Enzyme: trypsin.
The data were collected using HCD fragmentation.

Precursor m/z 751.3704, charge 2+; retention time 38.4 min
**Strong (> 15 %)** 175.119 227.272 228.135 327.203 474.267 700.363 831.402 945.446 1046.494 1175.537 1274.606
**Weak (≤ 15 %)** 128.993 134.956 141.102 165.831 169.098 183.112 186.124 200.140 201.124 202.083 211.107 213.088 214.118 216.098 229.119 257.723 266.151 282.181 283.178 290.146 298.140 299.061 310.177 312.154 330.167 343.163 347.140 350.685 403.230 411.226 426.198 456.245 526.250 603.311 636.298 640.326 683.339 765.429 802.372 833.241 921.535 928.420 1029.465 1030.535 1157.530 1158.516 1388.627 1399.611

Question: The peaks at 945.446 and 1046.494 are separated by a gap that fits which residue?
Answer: The gap amounts to 101.048; the matching residue is threonine (T) at residue mass 101.048.

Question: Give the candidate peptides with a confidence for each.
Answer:
* LNVETNMPEALDR | near certain, 99%

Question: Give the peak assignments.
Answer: 175.12 [y1], 290.15 [y2], 403.23 [y3], 474.27 [y4], 603.31 [y5], 700.36 [y6], 350.69 [y6++], 831.40 [y7], 945.45 [y8], 1046.49 [y9], 1175.54 [y10], 1274.61 [y11], 228.14 [b2], 327.20 [b3], 456.25 [b4], 802.37 [b7], 683.34 [y6-NH3], 928.42 [y8-NH3], 1029.47 [y9-NH3], 1157.53 [y10-H2O], 1158.52 [y10-NH3], 211.11 [b2-NH3], 310.18 [b3-NH3], 200.14 [a2], 186.12 [int NV-CO], 201.12 [int VE-CO], 214.12 [int NV], 216.10 [int TN], 229.12 [int VE], 298.14 [int PEA], 312.15 [int VET-H2O], 330.17 [int VET], 343.16 [int NVE], 347.14 [int TNM], 411.23 [int PEAL], 526.25 [int PEALD]

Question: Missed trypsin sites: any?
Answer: None present.

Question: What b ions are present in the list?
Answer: b2, b3, b4 and b7.

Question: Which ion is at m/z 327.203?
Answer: Peak m/z 327.203 -> b3: the first 3 residues (LNV), charge 1+.

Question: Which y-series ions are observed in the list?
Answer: y1, y2, y3, y4, y5, y6, y7, y8, y9, y10 and y11.